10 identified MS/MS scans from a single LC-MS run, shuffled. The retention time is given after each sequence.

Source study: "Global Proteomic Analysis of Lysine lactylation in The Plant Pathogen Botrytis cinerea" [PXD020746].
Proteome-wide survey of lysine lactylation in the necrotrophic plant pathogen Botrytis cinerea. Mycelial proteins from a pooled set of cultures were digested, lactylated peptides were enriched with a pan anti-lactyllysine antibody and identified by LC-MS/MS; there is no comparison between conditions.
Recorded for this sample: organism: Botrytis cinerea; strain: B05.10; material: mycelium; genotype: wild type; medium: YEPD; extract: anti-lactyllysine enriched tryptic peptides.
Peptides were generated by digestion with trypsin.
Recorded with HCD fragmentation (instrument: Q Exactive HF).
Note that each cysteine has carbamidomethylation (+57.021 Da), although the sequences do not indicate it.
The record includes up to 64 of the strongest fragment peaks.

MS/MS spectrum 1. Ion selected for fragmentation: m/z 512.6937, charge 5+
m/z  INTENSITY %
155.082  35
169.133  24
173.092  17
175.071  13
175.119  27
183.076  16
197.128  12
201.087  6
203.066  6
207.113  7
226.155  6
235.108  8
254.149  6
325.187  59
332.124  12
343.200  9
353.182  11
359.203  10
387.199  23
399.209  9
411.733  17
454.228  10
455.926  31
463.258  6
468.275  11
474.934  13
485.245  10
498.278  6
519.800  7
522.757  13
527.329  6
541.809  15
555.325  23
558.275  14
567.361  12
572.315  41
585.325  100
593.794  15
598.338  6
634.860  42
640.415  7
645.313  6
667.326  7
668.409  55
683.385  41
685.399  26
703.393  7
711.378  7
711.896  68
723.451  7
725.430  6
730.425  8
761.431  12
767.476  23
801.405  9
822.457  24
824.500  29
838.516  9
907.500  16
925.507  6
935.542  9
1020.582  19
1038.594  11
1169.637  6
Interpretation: EAGITTRPVLVGPVSFLHLGKPDR
Chance of being right: 99%
Competing matches: none
Fragment ions:
- 585.325: y10++
- 711.896: y13++
- 634.860: y11++
- 572.315: y5+
- 683.385: y12++
- 155.082: internal-GP
- 455.926: y12+++
- 175.119: y1+
- 685.399: y6+
- 169.133: internal-PV-CO
- 822.457: y7+
- 387.199: y3+
- 1020.582: b10-H2O+
- 173.092: a2+
- 411.733: y7++
- 183.076: b2-H2O+
- 907.500: b9-H2O+
- 541.809: y9++
- 474.934: y13+++
- 197.128: internal-PV
- 761.431: y14++
- 468.275: y8++
- 353.182: b4-H2O+
- 1038.594: b10+
- 454.228: b5-H2O+
- 359.203: internal-TTR
- 343.200: y6++
- 935.542: y8+
- 730.425: y20+++
- 235.108: internal-SF
- 207.113: internal-SF-CO
- 711.378: b7-H2O+
- 519.800: b10++
- 463.258: b9++
- 925.507: b9+
- 254.149: internal-VGP
- 226.155: internal-KP
- 1169.637: y10+
- 201.087: b2+
RT (min): 46.8

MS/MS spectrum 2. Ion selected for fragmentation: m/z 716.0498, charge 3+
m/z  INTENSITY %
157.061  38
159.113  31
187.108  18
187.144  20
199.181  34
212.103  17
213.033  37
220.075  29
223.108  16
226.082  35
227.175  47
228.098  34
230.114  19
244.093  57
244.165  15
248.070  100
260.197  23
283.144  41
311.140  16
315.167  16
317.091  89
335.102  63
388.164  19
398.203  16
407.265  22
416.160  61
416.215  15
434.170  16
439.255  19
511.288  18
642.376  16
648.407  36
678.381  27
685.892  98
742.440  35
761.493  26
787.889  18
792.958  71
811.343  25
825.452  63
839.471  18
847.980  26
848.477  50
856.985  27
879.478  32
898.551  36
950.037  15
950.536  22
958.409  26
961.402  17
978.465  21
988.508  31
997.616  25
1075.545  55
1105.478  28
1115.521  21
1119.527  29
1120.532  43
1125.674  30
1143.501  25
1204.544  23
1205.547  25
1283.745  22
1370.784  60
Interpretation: SCSVQTISGTGAVHLGALFIK
Chance of being right: 99%
Competing matches: none
Fragment ions:
- 248.070: b2+
- 685.892: y14++
- 317.091: b3-H2O+
- 792.958: y16++
- 335.102: b3+
- 416.160: b4-H2O+
- 1370.784: y14+
- 848.477: y17-NH3++
- 648.407: y6+
- 898.551: y8+
- 742.440: y15++
- 159.113: internal-SV-CO
- 1125.674: y11+
- 220.075: a2+
- 856.985: y17++
- 847.980: y17-H2O++
- 761.493: y7+
- 997.616: y9+
- 260.197: y2+
- 1283.745: y13+
- 407.265: y3+
- 950.536: y19++ 13C
- 230.114: internal-QT
- 187.108: internal-SV
- 212.103: internal-QT-H2O
- 642.376: y13++
- 315.167: internal-SVQ
- 434.170: b4+
- 416.215: internal-SVQT
- 950.037: y19++
Another precursor seems to contribute: YSSHQPSSSLSYFSFLSPK, 3+, precursor 717.01. Ions: y2+ 244.165, y6+ 678.381, y7+ 825.452, b9+ 961.402, y8+ 988.508, y9+ 1075.545
RT (min): 50.2

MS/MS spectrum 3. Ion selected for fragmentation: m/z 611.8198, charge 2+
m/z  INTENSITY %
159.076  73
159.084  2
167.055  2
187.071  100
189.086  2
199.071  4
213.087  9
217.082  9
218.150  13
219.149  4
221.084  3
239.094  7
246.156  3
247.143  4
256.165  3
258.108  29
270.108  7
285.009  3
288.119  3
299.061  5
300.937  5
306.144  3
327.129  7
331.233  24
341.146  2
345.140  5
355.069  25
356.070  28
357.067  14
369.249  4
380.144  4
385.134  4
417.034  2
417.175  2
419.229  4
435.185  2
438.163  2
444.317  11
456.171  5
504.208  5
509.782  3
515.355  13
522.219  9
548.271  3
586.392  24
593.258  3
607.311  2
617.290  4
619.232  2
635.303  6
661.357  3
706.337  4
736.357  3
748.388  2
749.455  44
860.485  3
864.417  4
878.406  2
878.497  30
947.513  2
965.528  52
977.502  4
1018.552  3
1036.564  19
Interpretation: DAASEYAAILAK
Chance of being right: 99%
Competing matches: none
Fragment ions:
- 187.071: b2+
- 159.076: a2+
- 965.528: y9+
- 749.455: y7+
- 878.497: y8+
- 258.108: b3+
- 586.392: y6+
- 331.233: y3+
- 1036.564: y10+
- 515.355: y5+
- 218.150: y2+
- 444.317: y4+
- 217.082: internal-SE
- 327.129: b4-H2O+
- 270.108: internal-ASE-H2O
- 345.140: b4+
- 456.171: b5-H2O+
- 419.229: internal-YAAI
- 199.071: internal-SE-H2O
- 380.144: internal-SEY
- 369.249: internal-AAIL
- 256.165: internal-AAI
- 1018.552: y10-H2O+
- 509.782: y10-H2O++
- 288.119: internal-ASE
- 306.144: internal-YAA
- 860.485: y8-H2O+
- 189.086: internal-SE-CO
- 435.185: internal-EYAA
- 947.513: y9-H2O+
- 619.232: b6-H2O+
RT (min): 49.1

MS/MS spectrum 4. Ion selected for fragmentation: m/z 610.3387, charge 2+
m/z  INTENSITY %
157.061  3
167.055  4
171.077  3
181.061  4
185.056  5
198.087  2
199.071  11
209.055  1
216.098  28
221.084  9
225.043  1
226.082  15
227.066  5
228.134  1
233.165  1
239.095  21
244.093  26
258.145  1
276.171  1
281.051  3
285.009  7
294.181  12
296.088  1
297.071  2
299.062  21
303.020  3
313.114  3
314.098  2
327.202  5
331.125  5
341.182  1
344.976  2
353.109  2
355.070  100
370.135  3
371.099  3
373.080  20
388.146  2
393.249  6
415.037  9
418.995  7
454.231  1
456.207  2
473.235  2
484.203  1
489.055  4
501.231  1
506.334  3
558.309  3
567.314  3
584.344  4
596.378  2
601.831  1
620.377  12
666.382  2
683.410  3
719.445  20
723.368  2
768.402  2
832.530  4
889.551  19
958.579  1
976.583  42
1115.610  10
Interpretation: NESGLVNLVFK
Chance of being right: 99%
Competing matches: none
Fragment ions:
- 976.583: y9+
- 216.098: a2+
- 244.093: b2+
- 719.445: y6+
- 889.551: y8+
- 226.082: b2-H2O+
- 620.377: y5+
- 294.181: y2+
- 393.249: y3+
- 327.202: internal-LVN
- 227.066: b2-NH3+
- 331.125: b3+
- 832.530: y7+
- 313.114: b3-H2O+
- 370.135: b4-H2O+
- 506.334: y4+
- 314.098: b3-NH3+
- 388.146: b4+
- 473.235: a5+
- 501.231: b5+
- 484.203: b5-NH3+
- 276.171: y2-H2O+
- 258.145: internal-SGL
- 228.134: internal-NL
- 958.579: y9-H2O+
RT (min): 51.8

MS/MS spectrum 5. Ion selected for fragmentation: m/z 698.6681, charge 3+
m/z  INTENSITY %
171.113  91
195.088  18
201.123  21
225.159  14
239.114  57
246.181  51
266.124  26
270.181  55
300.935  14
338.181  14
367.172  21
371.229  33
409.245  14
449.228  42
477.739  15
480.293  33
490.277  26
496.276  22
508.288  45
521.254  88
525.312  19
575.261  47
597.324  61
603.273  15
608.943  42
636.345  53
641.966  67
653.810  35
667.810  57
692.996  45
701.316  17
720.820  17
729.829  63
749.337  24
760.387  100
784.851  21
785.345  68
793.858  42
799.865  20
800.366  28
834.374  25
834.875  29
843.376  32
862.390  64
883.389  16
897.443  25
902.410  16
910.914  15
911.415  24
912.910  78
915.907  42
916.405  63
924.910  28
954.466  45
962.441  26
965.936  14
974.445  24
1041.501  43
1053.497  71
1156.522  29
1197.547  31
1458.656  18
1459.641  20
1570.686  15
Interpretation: GIVTHQGSSADSGHYTSYVK
Chance of being right: 99%
Competing matches: none
Fragment ions:
- 760.387: y6+
- 171.113: b2+
- 521.254: y9++
- 912.910: y17++
- 1053.497: b11+
- 785.345: y15-NH3++
- 641.966: y18+++
- 862.390: y16++
- 916.405: b18-NH3++
- 729.829: y14++
- 597.324: y5+
- 667.810: b14++
- 239.114: internal-TH
- 270.181: b3+
- 636.345: b6+
- 246.181: y2+
- 508.288: b5+
- 954.466: y8+
- 692.996: prec-NH3+++
- 1041.501: y9+
- 793.858: y15++
- 915.907: b18-H2O++
- 608.943: y17+++
- 449.228: y7++
- 480.293: a5+
- 371.229: b4+
- 843.376: b17++
- 1197.547: b13+
- 1156.522: y10+
- 834.875: b17-H2O++ 13C
- 800.366: b16++ 13C
- 924.910: b18++
- 490.277: b5-H2O+
- 962.441: y18++
- 266.124: internal-HQ
- 834.374: b17-H2O++
- 897.443: y7+
- 749.337: b15++
- 974.445: b19++
- 496.276: y4+
- 784.851: y15-H2O++
- 201.123: internal-VT
- 367.172: internal-THQ
- 799.865: b16++
- 1458.656: y14+
- 195.088: internal-GH
- 720.820: y14-H2O++
- 701.316: y13++
- 477.739: y8++
- 338.181: b7-H2O++
- 965.936: b19-NH3++
- 409.245: y3+
RT (min): 20.4

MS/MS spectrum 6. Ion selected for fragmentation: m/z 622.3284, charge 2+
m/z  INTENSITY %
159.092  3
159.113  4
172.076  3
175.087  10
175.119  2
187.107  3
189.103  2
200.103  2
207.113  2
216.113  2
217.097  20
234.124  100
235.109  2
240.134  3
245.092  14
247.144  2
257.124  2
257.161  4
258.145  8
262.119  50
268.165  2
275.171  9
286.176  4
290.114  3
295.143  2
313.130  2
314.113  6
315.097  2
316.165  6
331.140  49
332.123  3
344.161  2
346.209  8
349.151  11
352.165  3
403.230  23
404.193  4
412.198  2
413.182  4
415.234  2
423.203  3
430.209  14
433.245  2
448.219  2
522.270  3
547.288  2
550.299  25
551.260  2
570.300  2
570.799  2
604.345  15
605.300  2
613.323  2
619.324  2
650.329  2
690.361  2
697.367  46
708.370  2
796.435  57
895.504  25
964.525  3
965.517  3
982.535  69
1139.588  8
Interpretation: NFSVVFFGAQK
Chance of being right: 99%
Competing matches: none
Fragment ions:
- 234.124: a2+
- 982.535: y9+
- 796.435: y7+
- 262.119: b2+
- 331.140: b3-H2O+
- 697.367: y6+
- 550.299: y5+
- 895.504: y8+
- 403.230: y4+
- 217.097: internal-FS-H2O
- 245.092: b2-NH3+
- 430.209: b4-H2O+
- 349.151: b3+
- 275.171: y2+
- 346.209: y3+
- 258.145: y2-NH3+
- 257.161: y2-H2O+
- 404.193: internal-FGAQ
- 286.176: internal-SVV
- 159.113: internal-SV-CO
- 423.203: internal-FFGA
- 965.517: y9-NH3+
- 332.123: b3-NH3+
- 352.165: internal-FFG
- 187.107: internal-SV
- 964.525: y9-H2O+
- 433.245: internal-FSVV
- 247.144: internal-VF
- 448.219: b4+
- 235.109: internal-FS
- 613.323: prec-H2O++
- 200.103: internal-AQ
- 257.124: internal-GAQ
- 207.113: internal-FS-CO
- 547.288: b5+
- 295.143: internal-FF
- 268.165: internal-SVV-H2O
RT (min): 52.9

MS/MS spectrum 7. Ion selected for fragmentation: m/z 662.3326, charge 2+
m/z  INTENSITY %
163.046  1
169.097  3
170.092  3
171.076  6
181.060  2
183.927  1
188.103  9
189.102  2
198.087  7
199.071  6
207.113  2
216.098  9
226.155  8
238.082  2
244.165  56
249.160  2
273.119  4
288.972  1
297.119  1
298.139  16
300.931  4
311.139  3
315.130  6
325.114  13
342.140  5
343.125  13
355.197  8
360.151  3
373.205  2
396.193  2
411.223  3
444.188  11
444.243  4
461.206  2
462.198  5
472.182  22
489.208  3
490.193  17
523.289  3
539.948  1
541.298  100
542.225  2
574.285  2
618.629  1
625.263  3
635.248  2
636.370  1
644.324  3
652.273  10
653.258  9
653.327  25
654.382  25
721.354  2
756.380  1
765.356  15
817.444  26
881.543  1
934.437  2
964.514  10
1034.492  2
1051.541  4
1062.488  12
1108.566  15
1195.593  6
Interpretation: QSGSFYIPAEPK
Chance of being right: 99%
Competing matches: none
Fragment ions:
- 541.298: y5+
- 244.165: y2+
- 817.444: y7+
- 653.327: prec-H2O++
- 654.382: y6+
- 490.193: b5-NH3+
- 298.139: internal-PAE
- 765.356: b7-H2O+
- 1108.566: y10+
- 343.125: b4-NH3+
- 1062.488: b10-H2O+
- 964.514: y8+
- 652.273: b6-H2O+
- 216.098: b2+
- 653.258: b6-NH3+
- 188.103: a2+
- 226.155: y2-H2O+
- 355.197: y3-H2O+
- 198.087: b2-H2O+
- 1195.593: y11+
- 199.071: b2-NH3+
- 342.140: b4-H2O+
- 273.119: b3+
- 444.243: y4+
- 1051.541: y9+
- 169.097: internal-PA
- 311.139: internal-FY
- 523.289: y5-H2O+
- 360.151: b4+
- 489.208: b5-H2O+
- 411.223: internal-IPAE
- 934.437: b9-NH3+
- 373.205: y3+
- 636.370: y6-H2O+
RT (min): 37.4

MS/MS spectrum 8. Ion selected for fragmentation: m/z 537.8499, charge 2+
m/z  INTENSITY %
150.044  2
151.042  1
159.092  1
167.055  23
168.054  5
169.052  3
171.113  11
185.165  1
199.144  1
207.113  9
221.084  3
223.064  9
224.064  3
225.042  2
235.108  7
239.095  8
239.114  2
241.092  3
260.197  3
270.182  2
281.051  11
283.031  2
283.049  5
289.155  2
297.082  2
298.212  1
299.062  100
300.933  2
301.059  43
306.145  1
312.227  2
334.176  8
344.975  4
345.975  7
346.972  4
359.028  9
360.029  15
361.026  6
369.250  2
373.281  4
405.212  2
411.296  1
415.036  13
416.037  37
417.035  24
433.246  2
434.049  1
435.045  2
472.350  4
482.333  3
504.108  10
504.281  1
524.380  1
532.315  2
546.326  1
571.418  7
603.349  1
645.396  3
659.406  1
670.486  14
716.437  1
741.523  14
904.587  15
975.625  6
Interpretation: VAYAVVVLIK
Chance of being right: 99%
Competing matches: none
Fragment ions:
- 904.587: y8+
- 670.486: y6+
- 741.523: y7+
- 171.113: b2+
- 334.176: b3+
- 571.418: y5+
- 975.625: y9+
- 472.350: y4+
- 373.281: y3+
- 260.197: y2+
- 405.212: b4+
- 603.349: b6+
- 504.281: b5+
RT (min): 49.8

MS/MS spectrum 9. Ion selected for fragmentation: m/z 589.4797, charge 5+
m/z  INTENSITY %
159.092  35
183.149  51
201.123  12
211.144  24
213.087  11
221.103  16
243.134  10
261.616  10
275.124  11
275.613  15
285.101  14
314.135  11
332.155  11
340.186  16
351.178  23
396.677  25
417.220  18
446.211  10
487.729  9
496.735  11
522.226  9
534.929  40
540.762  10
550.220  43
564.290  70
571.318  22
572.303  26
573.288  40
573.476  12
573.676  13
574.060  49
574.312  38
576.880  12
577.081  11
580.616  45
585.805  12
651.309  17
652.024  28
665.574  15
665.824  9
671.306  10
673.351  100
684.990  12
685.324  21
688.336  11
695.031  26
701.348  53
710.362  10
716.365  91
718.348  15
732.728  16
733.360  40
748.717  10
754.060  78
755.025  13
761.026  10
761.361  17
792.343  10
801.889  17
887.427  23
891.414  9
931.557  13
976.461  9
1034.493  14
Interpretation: M[+15.9949]HAGHIEVTPDHHGNIFFWHFQNR
Chance of being right: 99%
Competing matches: none
Fragment ions:
- 564.290: y4+
- 701.348: y5+
- 580.616: y13+++
- 550.220: b5+
- 534.929: y12+++
- 733.360: y11++
- 159.092: imm. W
- 396.677: b7++
- 351.178: y5++
- 887.427: y6+
- 685.324: y16+++ 13C
- 417.220: y3+
- 651.309: y15+++
- 761.361: y18+++ 13C
- 801.889: y12++
- 221.103: b2-CH4SO+
- 275.613: b5++
- 1034.493: y7+
- 285.101: b2+
- 684.990: y16+++
- 332.155: b6++
- 314.135: internal-TPD
- 496.735: b9++
- 761.026: y18+++
- 792.343: b7+
- 446.211: b8++
- 671.306: b12++
- 976.461: y15++
- 522.226: a5+
- 891.414: b8+
- 487.729: b9-H2O++
RT (min): 34.5

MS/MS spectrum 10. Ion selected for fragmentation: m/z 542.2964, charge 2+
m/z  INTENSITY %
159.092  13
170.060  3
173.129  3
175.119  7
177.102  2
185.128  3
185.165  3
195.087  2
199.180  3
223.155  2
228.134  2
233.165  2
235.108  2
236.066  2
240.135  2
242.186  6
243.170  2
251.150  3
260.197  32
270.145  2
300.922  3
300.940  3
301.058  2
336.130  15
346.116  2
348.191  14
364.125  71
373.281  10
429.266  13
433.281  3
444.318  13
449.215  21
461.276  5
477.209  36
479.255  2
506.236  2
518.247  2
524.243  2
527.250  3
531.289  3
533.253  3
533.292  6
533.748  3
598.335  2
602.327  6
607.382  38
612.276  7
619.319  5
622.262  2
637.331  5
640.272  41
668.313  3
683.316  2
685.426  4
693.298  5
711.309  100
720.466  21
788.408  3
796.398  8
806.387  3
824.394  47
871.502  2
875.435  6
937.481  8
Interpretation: [-17.0265]-QDHLYALLK
Chance of being right: 99%
Competing matches: none
Fragment ions:
- 711.309: b6+
- 364.125: b3+
- 824.394: b7+
- 640.272: b5+
- 607.382: y5+
- 477.209: b4+
- 260.197: y2+
- 449.215: a4+
- 720.466: y6+
- 336.130: a3+
- 348.191: internal-LYA
- 444.318: y4+
- 429.266: y7++
- 373.281: y3+
- 796.398: a7+
- 937.481: b8+
- 612.276: a5+
- 242.186: y2-H2O+
- 533.292: prec-H2O++
- 693.298: b6-H2O+
- 461.276: internal-LYAL
- 251.150: internal-HL
- 185.128: internal-AL
- 806.387: b7-H2O+
- 223.155: internal-HL-CO
- 235.108: internal-YA
- 622.262: b5-H2O+
- 683.316: a6+
- 346.116: b3-H2O+
- 243.170: y2-NH3+
RT (min): 46.8